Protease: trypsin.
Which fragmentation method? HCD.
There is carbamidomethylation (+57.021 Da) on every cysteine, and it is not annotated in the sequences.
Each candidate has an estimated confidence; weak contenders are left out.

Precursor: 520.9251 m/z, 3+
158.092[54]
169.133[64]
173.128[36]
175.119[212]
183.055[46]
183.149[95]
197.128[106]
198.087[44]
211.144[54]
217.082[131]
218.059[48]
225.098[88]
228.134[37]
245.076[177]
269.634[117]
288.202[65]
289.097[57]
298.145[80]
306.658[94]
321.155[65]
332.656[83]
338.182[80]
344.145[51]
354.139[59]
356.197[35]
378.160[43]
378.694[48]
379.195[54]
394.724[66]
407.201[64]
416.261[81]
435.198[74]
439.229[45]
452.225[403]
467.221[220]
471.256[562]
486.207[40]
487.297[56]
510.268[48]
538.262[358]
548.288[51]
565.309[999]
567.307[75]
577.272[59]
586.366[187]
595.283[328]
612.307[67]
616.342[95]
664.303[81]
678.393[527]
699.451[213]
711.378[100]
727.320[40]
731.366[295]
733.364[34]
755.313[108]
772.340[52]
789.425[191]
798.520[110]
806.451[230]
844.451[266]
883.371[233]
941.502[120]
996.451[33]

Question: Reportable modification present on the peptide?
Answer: Yes. Modification list: acetylation on the N-terminus.

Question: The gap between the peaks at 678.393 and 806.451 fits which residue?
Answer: The spacing comes out at 128.058. That corresponds to glutamine (Q), residue mass 128.059.

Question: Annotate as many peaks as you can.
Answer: y1 +R (175.119), y2 +Y (338.182), y3 +N (452.225), y4 +I (565.309), y5 +I (678.393), y6 +Q (806.451), b3 +[Acetyl]-HSS (354.139), b4 +L (467.221), b5 +A (538.262), b5(2+) (269.634), b6 +G (595.283), b6(2+) (298.145), b7 +C (755.313), b7(2+) (378.160), b8 +Q (883.371), b9 +I (996.451), y1-NH3 (158.092), y2-NH3 (321.155), y3-NH3 (435.198), y4-NH3 (548.288), y6-NH3 (789.425), b6-H2O (577.272), a4 (439.229), a5 (510.268), a7 (727.320), internal GC (218.059), internal IN (228.134), internal CQ (289.097)

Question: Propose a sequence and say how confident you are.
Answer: [Acetyl]-HSSLAGCQIINYR (firm)